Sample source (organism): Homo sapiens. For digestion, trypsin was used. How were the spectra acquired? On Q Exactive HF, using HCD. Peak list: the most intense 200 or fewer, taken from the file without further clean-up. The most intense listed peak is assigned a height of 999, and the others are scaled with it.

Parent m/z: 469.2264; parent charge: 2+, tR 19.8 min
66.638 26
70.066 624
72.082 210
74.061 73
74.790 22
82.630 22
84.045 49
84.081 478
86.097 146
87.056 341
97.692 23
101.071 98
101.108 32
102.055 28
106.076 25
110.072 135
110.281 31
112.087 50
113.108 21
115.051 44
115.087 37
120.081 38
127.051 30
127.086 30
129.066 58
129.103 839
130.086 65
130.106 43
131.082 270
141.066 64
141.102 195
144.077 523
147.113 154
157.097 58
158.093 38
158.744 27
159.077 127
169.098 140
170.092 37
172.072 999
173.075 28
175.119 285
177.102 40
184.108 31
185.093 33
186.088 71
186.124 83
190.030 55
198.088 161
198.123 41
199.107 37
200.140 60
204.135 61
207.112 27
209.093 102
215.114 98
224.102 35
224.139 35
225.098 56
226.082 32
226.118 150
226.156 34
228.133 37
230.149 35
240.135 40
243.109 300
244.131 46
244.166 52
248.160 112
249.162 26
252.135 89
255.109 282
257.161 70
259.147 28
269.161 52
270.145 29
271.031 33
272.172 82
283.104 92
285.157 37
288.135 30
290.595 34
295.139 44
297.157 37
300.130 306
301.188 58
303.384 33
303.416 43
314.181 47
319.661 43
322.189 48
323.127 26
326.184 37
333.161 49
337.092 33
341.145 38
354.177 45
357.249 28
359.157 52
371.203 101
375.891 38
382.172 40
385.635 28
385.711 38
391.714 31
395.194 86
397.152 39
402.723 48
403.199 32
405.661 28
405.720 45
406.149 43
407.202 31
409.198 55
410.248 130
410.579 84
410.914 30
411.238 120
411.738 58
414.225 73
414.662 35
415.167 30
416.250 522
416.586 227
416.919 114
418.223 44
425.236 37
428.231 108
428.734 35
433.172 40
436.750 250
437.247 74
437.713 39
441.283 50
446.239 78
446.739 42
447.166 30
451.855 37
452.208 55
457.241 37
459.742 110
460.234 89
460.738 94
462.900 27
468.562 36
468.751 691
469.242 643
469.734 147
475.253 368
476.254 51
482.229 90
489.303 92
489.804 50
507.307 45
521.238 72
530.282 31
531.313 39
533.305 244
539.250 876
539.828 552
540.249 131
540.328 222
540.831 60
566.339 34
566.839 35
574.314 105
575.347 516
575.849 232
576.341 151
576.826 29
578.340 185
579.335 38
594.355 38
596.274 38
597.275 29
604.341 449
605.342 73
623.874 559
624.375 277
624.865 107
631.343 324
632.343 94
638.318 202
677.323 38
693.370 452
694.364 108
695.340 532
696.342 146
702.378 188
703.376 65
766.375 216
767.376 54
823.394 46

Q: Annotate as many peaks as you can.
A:
| m/z | ion |
|---|---|
| 172.072 | b2 |
| 539.250 | y5 |
| 129.103 | y1-H2O |
| 695.340 | y7 |
| 144.077 | a2 |
| 84.081 | immonium K-NH3 |
| 475.253 | y5-CH4SO |
| 87.056 | a1 |
| 631.343 | y7-CH4SO |
| 300.130 | b4 |
| 243.109 | b3 |
| 766.375 | y8 |
| 72.082 | immonium V |
| 638.318 | y6 |
| 702.378 | y8-CH4SO |
| 147.113 | y1 |
| 226.118 | int(VGS-H2O) |
| 696.342 | y7+i |
| 540.249 | y5+i |
| 248.160 | y2 |
| 215.114 | a3 |
| 632.343 | y7-CH4SO+i |
| 482.229 | y4 |
| 395.194 | y3 |
| 74.061 | immonium T |
| 521.238 | y5-H2O |
| 186.088 | int(GAG) |
| 130.086 | y1-NH3 |
| 703.376 | y8-CH4SO+i |
| 225.098 | b3-H2O |
| 767.376 | y8+i |
| 476.254 | y5-CH4SO+i |
| 244.131 | int(VGS) |
| 823.394 | y9 |
| 115.051 | b1 |
| 319.661 | y6(2+) |
| 130.106 | y1-H2O+i |
| 677.323 | y7-H2O |
| 285.157 | int(GAGV) |
| 228.133 | int(AGV) |
| 230.149 | y2-H2O |
| 403.199 | y9-H2O(2+) |
| 101.108 | immonium K |
| 173.075 | b2+i |
| 249.162 | y2+i |

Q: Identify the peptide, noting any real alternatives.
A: [+57.0215]-GGAGVGSM[+15.9949]TK, probability 85% / something unlisted, probability 15%

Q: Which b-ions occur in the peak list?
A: b1, b2, b3 and b4.